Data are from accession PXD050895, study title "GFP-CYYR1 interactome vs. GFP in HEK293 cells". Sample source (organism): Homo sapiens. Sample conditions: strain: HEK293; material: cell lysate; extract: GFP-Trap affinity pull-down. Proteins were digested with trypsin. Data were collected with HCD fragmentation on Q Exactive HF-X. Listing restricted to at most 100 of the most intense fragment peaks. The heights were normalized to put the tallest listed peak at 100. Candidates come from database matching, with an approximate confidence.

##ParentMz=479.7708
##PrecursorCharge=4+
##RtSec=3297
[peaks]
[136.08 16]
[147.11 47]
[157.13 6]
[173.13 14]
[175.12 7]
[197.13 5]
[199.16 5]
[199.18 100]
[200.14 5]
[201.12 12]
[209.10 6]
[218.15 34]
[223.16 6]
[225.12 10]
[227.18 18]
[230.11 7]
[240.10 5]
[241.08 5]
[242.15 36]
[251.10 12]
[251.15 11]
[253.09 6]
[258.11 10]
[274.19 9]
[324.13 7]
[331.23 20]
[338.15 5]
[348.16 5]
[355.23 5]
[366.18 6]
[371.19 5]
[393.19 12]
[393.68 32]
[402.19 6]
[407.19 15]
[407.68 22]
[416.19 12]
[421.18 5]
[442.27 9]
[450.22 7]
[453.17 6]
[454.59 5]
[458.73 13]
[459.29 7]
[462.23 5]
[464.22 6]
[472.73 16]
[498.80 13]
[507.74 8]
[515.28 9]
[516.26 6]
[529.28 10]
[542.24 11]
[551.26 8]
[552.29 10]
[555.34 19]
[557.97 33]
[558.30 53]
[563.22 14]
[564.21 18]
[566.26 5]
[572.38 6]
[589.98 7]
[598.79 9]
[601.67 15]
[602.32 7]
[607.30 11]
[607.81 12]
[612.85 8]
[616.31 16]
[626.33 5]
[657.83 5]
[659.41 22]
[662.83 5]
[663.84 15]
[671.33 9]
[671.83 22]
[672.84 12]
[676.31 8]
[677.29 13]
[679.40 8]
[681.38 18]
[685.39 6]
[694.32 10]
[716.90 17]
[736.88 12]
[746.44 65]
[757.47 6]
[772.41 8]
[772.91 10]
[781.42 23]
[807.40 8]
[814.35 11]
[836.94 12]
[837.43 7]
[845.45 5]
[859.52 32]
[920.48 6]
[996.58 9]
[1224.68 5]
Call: LLQEAHDLHLSSLQLAK
Estimated confidence: 0.99
PTMs: none
Theoretical neutral mass: 1915.0527 Da
Error: +0.7 ppm
Share of listed intensity explained: 54%
Bond coverage: 16 of 16
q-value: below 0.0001
Source protein: Amyloid protein-binding protein 2 (APPBP2, Q92624)
Position in protein: 402-418
Taxon: Homo sapiens
Assigned peaks:
* 199.18 = a2
* 746.44 = y7
* 147.11 = y1
* 242.15 = int LQ
* 218.15 = y2
* 859.52 = y8
* 781.42 = y14 2+
* 659.41 = y6
* 331.23 = y3
* 555.34 = y10 2+
* 227.18 = b2
* 681.38 = y12 2+
* 716.90 = y13 2+
* 663.84 = b12-H2O 2+
* 601.67 = y16 3+
* 498.80 = y9 2+
* 836.94 = y15-NH3 2+
* 201.12 = y2-NH3
* 672.84 = b12 2+
* 251.15 = int LH
* 258.11 = int QE
* 772.91 = y14-NH3 2+
* 529.28 = b9 2+
* 996.58 = y9
* 442.27 = y4-NH3
* 612.85 = y11 2+
* 807.40 = b7
* 772.41 = y14-H2O 2+
* 324.13 = int AHD
* 459.29 = y4
* 230.11 = int QE-CO
* 920.48 = b8
* 253.09 = int HD
* 453.17 = int EAHD
* 572.38 = y5
* 366.18 = int HDL
* 209.10 = int AH
* 223.16 = int LH-CO
* 454.59 = y12 3+
* 200.14 = y2-H2O
* 240.10 = int QE-H2O
* 1224.68 = y11
* 845.45 = y15 2+
* 355.23 = b3
* 371.19 = int LQE
* 338.15 = int EAH